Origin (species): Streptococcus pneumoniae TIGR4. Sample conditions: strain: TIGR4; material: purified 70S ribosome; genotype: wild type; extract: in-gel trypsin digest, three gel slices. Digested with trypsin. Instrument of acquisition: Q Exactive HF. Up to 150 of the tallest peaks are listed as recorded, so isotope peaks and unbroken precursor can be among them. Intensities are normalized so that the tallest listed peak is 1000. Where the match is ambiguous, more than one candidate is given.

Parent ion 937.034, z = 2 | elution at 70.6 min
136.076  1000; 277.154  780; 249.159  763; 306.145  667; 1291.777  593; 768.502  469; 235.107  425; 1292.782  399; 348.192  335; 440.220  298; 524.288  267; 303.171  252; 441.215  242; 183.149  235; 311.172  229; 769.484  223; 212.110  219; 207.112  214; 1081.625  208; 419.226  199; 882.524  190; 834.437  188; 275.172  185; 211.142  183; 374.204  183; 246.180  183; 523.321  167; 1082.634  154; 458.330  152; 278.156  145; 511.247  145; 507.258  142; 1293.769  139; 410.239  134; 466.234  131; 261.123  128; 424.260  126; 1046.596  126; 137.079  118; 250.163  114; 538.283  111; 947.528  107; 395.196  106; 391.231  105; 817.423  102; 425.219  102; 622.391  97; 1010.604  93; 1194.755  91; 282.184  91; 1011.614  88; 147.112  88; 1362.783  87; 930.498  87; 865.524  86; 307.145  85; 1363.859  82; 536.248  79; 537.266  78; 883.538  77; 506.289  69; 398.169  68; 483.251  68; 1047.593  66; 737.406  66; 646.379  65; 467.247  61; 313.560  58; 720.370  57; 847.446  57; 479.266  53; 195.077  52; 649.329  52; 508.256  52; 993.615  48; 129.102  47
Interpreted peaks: 147.112 y1+ +K, 246.180 y2+ +V, 458.330 y4+ +LV, 768.502 y7+ +PNV, 882.524 y8+ +N, 1010.604 y9+ +Q, 1081.625 y10+ +A, 1291.777 y12+ +PI, 646.379 y12++, 1362.783 y13+ +A, 277.154 b2+ +YL, 440.220 b3+ +Y, 511.247 b4+ +A, 129.102 y1-H2O+, 865.524 y8-NH3+, 249.159 a2+, 183.149 PI-CO internal, 207.112 YA-CO internal, 211.142 PI internal, 235.107 YA internal, 306.145 YAA internal, 311.172 PNV internal, 348.192 LYA internal, 410.239 PIAQ internal, 419.226 LYAA internal, 523.321 PNVLV internal, 622.391 PNVLVV internal, 136.076 imm. Y, 137.079 imm. Y iso1, 250.163 a2+ iso1, 278.156 b2+ iso1, 307.145 YAA internal iso1, 1011.614 y9+ iso1, 1082.634 y10+ iso1, 1292.782 y12+ iso1
Proposed peptide: YLYAAPIAQNPNVLVVK (confidence 0.99)
Modifications: none
Bonds covered: 11 of 16
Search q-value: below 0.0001
Protein match: ABC transporter, substrate-binding protein (SP_0148, A0A0H2UN58)
Observed mass: 1872.053 Da
Order not fixed by the main ion series: Y1-L2, P6-I7, P11-V13, L14-V15